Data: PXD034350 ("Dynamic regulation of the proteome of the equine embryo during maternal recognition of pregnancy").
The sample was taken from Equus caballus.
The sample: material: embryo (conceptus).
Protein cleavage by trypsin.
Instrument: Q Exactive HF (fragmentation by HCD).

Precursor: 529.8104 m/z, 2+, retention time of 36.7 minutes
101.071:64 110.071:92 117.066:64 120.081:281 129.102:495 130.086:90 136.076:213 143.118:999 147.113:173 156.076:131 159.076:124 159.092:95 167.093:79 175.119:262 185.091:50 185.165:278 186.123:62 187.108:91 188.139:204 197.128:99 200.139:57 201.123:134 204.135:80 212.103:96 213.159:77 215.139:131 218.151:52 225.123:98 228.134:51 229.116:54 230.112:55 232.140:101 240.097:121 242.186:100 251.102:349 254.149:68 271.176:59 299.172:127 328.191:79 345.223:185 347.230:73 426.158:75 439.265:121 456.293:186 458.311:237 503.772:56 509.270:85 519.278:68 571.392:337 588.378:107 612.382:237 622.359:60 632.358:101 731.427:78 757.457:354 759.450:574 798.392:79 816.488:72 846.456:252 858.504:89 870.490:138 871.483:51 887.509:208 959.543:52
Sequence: VLDVLD[Carbamidomethyl]SIK
Posterior probability: 40%
Other contenders: none of these (60%)
Assigned peaks:
101.071 64 unknown
110.071 92 unknown
117.066 64 unknown
120.081 281 unknown
129.102 495 y1-H2O
130.086 90 y1-NH3
136.076 213 unknown
143.118 999 unknown
147.113 173 y1
156.076 131 unknown
159.076 124 unknown
159.092 95 unknown
167.093 79 unknown
175.119 262 unknown
185.091 50 unknown
185.165 278 a2
186.123 62 unknown
187.108 91 unknown
188.139 204 unknown
197.128 99 unknown
200.139 57 unknown
201.123 134 unknown
204.135 80 unknown
212.103 96 unknown
213.159 77 b2
215.139 131 unknown
218.151 52 unknown
225.123 98 unknown
228.134 51 unknown
229.116 54 unknown
230.112 55 unknown
232.140 101 unknown
240.097 121 unknown
242.186 100 y2-H2O
251.102 349 unknown
254.149 68 unknown
271.176 59 unknown
299.172 127 unknown
328.191 79 b3
345.223 185 unknown
347.230 73 y3
426.158 75 unknown
439.265 121 unknown
456.293 186 unknown
458.311 237 unknown
503.772 56 unknown
509.270 85 unknown
519.278 68 y4
571.392 337 unknown
588.378 107 unknown
612.382 237 unknown
622.359 60 unknown
632.358 101 y5
731.427 78 y6
757.457 354 unknown
759.450 574 unknown
798.392 79 unknown
816.488 72 unknown
846.456 252 y7
858.504 89 unknown
870.490 138 unknown
871.483 51 unknown
887.509 208 unknown
959.543 52 y8